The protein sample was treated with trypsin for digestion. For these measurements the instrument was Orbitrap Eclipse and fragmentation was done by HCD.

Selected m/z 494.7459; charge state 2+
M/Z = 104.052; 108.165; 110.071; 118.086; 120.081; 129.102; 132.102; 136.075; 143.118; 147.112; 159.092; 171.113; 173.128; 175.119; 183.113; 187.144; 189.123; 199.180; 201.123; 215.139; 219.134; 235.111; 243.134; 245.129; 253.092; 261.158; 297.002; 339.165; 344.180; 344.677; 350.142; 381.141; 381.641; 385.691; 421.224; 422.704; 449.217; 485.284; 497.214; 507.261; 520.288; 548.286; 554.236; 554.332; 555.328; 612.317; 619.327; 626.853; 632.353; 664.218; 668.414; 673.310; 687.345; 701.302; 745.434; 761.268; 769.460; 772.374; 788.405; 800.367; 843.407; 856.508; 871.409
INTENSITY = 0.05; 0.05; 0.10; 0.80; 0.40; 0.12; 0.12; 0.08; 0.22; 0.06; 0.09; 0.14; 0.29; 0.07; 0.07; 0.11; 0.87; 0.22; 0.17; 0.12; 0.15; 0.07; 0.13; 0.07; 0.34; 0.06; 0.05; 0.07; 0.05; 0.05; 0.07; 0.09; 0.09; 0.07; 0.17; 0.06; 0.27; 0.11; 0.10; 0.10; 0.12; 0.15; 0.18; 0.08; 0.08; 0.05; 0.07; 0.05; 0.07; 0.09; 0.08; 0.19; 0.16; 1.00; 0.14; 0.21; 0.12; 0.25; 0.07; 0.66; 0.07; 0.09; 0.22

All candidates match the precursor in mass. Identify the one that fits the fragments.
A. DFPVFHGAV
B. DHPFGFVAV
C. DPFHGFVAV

Choice B (DHPFGFVAV).

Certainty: near certain, 99%
Fragment assignments: y1 118.086, y2 189.123, b2 253.092, b3 350.142, b4 497.214, b5 554.236, b6 701.302, b7 800.367, b8 871.409, y2-H2O 171.113, a6 673.310, a7 772.374, internal PF 245.129, internal PFGF 449.217, internal PFGFV 548.286, internal PFGFVA 619.327, Imm-H 110.071, Imm-F 120.081